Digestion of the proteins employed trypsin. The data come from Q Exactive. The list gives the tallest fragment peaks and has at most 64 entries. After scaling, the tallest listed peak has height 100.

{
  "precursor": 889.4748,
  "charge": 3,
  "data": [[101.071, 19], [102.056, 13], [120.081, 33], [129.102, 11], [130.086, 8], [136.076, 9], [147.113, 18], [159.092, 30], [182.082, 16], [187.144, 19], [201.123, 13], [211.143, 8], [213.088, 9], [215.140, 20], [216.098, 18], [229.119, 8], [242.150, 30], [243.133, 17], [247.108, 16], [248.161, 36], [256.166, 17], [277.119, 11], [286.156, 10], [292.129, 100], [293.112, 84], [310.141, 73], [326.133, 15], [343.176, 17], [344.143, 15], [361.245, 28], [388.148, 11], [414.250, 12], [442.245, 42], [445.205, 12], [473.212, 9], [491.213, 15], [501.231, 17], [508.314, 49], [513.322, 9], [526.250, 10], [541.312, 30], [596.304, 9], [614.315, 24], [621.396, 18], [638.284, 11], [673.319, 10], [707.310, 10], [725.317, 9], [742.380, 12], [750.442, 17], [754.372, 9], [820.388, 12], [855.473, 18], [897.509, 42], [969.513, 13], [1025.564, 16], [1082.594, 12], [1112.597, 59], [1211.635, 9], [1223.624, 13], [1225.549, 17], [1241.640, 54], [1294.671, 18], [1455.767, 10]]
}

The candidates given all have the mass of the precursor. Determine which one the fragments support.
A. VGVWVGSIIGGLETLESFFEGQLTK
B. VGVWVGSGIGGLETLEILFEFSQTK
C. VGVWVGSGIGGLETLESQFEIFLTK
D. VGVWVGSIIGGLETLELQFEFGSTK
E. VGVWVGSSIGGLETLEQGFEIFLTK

It's C: VGVWVGSGIGGLETLESQFEIFLTK. Match counts for b and y ions: 8 for A, 13 for B, 19 for C, 6 for D and 15 for E.

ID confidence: secure, 99%
Annotation: 1112.597 y9, 1241.640 y10, 508.314 y4, 442.245 b4, 897.509 y7, 248.161 y2, 120.081 Imm-F, 541.312 b5, 159.092 Imm-W, 361.245 y3, 215.140 TL internal, 101.071 Imm-Q, 187.144 TL-28 internal, 1294.671 b14-18, 147.113 y1, 621.396 y5, 855.473 b9, 216.098 SQ internal, 343.176 GVW internal, 750.442 y6, 243.133 LE internal, 256.166 b3, 1025.564 y8, 102.056 Imm-E, 1223.624 y10-18, 969.513 b11, 414.250 a4, 1082.594 b12, 742.380 b8, 129.102 a2, 277.119 FE internal, 286.156 VW internal, 1455.767 y12, 1211.635 b13, 130.086 y1-17